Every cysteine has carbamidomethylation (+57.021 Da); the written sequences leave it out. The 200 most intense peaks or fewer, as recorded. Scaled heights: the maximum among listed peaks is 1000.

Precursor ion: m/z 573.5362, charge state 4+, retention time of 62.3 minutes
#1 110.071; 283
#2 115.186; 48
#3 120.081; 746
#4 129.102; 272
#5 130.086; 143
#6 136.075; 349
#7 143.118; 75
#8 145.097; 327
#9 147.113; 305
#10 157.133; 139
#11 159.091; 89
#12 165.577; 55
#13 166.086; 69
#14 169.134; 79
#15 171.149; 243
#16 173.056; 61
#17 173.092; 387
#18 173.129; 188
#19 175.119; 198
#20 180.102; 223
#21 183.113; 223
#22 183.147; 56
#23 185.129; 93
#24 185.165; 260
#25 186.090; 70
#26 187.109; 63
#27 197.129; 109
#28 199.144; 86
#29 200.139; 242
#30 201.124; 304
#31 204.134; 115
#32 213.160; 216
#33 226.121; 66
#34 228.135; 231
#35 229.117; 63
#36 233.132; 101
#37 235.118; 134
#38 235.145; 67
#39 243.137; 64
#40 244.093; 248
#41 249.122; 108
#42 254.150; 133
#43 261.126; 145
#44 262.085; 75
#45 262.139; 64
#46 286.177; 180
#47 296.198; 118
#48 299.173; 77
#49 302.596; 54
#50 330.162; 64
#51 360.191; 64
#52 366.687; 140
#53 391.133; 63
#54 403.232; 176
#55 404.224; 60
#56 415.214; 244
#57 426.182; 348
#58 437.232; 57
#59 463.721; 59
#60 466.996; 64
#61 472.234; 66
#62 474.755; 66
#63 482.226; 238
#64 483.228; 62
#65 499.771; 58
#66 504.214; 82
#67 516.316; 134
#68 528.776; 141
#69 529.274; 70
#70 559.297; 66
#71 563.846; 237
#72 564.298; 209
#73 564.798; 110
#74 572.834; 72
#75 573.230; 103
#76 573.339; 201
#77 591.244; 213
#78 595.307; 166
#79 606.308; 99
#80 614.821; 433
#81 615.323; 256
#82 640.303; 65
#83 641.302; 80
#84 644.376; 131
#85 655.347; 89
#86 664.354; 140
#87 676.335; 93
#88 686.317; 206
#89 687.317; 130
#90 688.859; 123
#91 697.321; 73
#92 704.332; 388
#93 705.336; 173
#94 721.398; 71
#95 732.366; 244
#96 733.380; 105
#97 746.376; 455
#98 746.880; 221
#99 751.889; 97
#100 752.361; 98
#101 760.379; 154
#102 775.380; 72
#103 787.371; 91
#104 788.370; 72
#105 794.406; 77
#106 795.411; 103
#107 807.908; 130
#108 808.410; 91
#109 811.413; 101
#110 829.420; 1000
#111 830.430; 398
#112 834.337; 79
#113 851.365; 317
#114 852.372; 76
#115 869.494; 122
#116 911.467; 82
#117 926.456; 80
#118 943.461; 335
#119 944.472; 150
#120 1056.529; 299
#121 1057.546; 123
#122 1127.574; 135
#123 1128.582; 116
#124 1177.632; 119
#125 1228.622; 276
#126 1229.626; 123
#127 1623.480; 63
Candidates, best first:
#1 LM(+15.99)NESLM(+15.99)LVTALNPHIGYDK, 90%
Calculated monoisotopic mass: 2290.1337 Da
Error: -7.9 ppm
Intensity explained: 61%
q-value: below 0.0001
Measured neutral mass: 2290.116 Da
Order taken from the database: L1-M2, N3-E4, G17-Y18
What each peak is: 110.071 Imm-H, 129.102 y1-H2O, 130.086 y1-NH3, 136.075 Imm-Y, 145.097 internal TA-CO, 147.113 y1, 157.133 internal AL-CO, 173.092 internal TA, 173.129 internal SL-CO, 183.113 internal SL-H2O, 185.129 internal AL, 185.165 internal LV-CO, 197.129 b2-CH4SO, 200.139 internal LN-CO, 201.124 internal SL, 213.160 internal LV, 228.135 internal LN, 233.132 a2, 235.118 internal PH, 244.093 internal NE, 261.126 b2, 262.085 internal M(+15.99)N, 262.139 y2, 286.177 internal TAL, 299.173 internal ALN, 366.687 y6++, 415.214 y7++, 463.721 y8-NH3++, 472.234 y8++, 482.226 y4, 483.228 y4 isotope, 504.214 b4, 528.776 y9++, 529.274 y9++ isotope, 564.298 y10++, 564.798 y10++ isotope, 591.244 b5, 595.307 y5, 606.308 y11-NH3++, 614.821 y11++, 615.323 y11++ isotope, 655.347 y12-H2O++, 664.354 y12++, 676.335 a6, 686.317 b6-H2O, 687.317 b6-H2O isotope, 704.332 b6, 705.336 b6 isotope, 732.366 y6, 794.406 y14++, 811.413 y7-H2O, 829.420 y7, 830.430 y7 isotope, 834.337 b7-NH3, 851.365 b7, 852.372 b7 isotope, 943.461 y8, 944.472 y8 isotope, 1127.574 y10, 1128.582 y10 isotope, 1228.622 y11, 1229.626 y11 isotope

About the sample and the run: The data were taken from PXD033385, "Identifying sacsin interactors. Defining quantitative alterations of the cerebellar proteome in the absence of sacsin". Organisms in this study: Homo sapiens and Mus musculus. Sample conditions: strain: C57BL/6; material: cerebellum; genotype: Sacs knockout; extract: whole tissue lysate (8 M urea); method: Orbitrap Exploris 480. Proteolysis: trypsin. Acquired with HCD fragmentation.